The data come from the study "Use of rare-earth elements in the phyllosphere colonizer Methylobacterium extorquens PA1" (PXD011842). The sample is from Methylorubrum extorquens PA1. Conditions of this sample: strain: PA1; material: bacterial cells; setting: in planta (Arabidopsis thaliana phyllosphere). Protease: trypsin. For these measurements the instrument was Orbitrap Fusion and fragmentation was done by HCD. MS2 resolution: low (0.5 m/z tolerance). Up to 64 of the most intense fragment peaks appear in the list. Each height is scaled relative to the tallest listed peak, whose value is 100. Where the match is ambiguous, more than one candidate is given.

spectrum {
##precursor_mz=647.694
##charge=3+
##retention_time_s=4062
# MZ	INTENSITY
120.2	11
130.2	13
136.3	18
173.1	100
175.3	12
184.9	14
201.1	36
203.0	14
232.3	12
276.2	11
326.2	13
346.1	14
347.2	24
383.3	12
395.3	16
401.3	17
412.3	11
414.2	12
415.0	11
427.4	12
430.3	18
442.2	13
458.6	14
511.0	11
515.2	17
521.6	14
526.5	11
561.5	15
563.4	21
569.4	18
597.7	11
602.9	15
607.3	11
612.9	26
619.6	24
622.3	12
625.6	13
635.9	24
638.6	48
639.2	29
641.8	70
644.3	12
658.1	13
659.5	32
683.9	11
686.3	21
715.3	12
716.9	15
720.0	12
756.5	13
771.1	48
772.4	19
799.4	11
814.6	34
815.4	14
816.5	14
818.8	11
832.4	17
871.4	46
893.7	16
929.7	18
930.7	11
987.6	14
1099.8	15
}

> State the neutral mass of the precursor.
1940.060 Da, found by subtracting 1.00728 from the m/z and multiplying the difference by 3.

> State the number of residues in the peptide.
The peptide is 19 residues long.

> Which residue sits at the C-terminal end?
Arginine (R).

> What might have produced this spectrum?
TVLSPESGAVAIDDALVKR (prob. 99%)

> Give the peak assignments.
m/z 173.1: a2+
m/z 175.3: y1+
m/z 201.1: b2+
m/z 383.3: b4-H2O+
m/z 401.3: b4+
m/z 515.2: y4+
m/z 563.4: b12++
m/z 569.4: y5-NH3+
m/z 641.8: precursor-H2O+++
m/z 658.1: y13++
m/z 771.1: y15++
m/z 799.4: y7-NH3+
m/z 814.6: y16++
m/z 816.5: y7+
m/z 871.4: y17++
m/z 929.7: y8+
m/z 930.7: y8+ iso1
m/z 1099.8: y10+